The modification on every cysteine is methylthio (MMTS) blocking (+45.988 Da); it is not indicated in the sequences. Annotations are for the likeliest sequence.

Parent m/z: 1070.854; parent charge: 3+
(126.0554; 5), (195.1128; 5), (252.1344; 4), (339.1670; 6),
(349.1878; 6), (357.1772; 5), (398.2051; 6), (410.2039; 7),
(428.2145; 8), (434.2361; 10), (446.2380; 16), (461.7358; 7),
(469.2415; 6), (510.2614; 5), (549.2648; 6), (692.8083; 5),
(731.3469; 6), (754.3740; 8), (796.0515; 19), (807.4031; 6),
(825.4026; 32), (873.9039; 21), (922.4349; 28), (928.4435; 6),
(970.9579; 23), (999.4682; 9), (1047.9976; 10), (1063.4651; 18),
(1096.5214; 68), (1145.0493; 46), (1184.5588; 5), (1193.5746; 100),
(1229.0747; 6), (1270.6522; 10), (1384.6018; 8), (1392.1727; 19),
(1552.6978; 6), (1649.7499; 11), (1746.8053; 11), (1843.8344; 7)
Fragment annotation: 434.24 y4+, 549.26 y5+ +D, 1063.47 y11+, 1384.60 y14+ +PSH, 692.81 y14++, 1552.70 y16+ +PA, 1649.75 y17+ +P, 1746.81 y18+ +P, 873.90 y18++, 922.43 y19++ +P, 970.96 y20++ +P, 999.47 y21++ +G, 1048.00 y22++ +P, 1096.52 y23++ +P, 1145.05 y24++ +P, 1193.57 y25++ +P, 1392.17 y30++, 357.18 b4+, 428.21 b5+ +A, 754.37 b9+, 825.40 b10+ +A, 1270.65 b15+, 1184.56 y25-H2O++, 339.17 b4-H2O+, 410.20 b5-H2O+, 807.40 b10-H2O+, 195.11 internal-PP, 252.13 internal-PPG, 349.19 internal-PPPG, 398.21 internal-PTGAA, 446.24 internal-PPPPG
Top candidate: APSTAPTGAAPPPPGPPPPPAPSHPSSGADDSATR
Probability correct: 0.99
Lower-ranked matches: n/a
Modifications: none | Chemical formula: C139H212N40O48 | Matched intensity: 89% | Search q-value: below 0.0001 | Neutral mass: 3209.540 Da

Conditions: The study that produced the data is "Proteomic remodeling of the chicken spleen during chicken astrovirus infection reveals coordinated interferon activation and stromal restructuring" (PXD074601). The sample comes from Gallus gallus. Sample details: strain: specific-pathogen-free White Leghorn; material: spleen; time: 4 days post-infection. Digested with trypsin. The instrument was Q Exactive.